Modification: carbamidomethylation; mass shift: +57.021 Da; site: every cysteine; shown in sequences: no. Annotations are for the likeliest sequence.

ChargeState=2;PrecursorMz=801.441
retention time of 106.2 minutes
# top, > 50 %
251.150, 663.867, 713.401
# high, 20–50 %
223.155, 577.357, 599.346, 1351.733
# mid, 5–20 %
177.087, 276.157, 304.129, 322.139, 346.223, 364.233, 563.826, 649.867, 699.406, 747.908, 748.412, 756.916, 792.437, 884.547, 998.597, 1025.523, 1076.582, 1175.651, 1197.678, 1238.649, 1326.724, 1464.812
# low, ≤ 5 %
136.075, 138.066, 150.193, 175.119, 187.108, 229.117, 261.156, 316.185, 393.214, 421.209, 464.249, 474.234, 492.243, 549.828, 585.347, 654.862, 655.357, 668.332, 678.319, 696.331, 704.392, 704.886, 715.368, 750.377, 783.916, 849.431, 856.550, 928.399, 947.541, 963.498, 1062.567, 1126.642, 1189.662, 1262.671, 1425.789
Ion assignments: 177.087 y2, 187.108 int VS, 223.155 a2, 229.117 int EV, 251.150 b2, 276.157 y3, 346.223 b3-H2O, 364.233 b3, 563.826 b10^2, 577.357 b5, 599.346 b11^2, 654.862 b12-H2O^2, 655.357 b12-NH3^2, 663.867 b12^2, 704.392 b13-H2O^2, 704.886 b13-NH3^2, 713.401 b13^2, 747.908 b14-H2O^2, 748.412 b14-H2O^2 isotope, 756.916 b14^2, 792.437 parent-H2O^2, 856.550 a8, 884.547 b8, 998.597 b9, 1025.523 y10, 1126.642 b10, 1197.678 b11, 1238.649 y12, 1326.724 b12, 1351.733 y13, 1425.789 b13, 1464.812 y14
Candidate peptides:
#1 HLLGRPPINQAEVSA, very strong
Modifications: none | Molecular formula: C70H116N22O21 | Explained intensity: 81% | Cleavages seen: 11 of 14 | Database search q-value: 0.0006 | Neutral mass: 1600.867 Da

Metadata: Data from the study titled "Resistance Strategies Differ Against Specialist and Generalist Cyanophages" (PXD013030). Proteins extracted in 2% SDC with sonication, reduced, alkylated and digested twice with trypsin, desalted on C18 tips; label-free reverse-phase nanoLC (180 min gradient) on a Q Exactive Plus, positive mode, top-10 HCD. Sample details: organism: Synechococcus; treatment: uninfected. The digesting enzyme was trypsin. Fragmentation: HCD.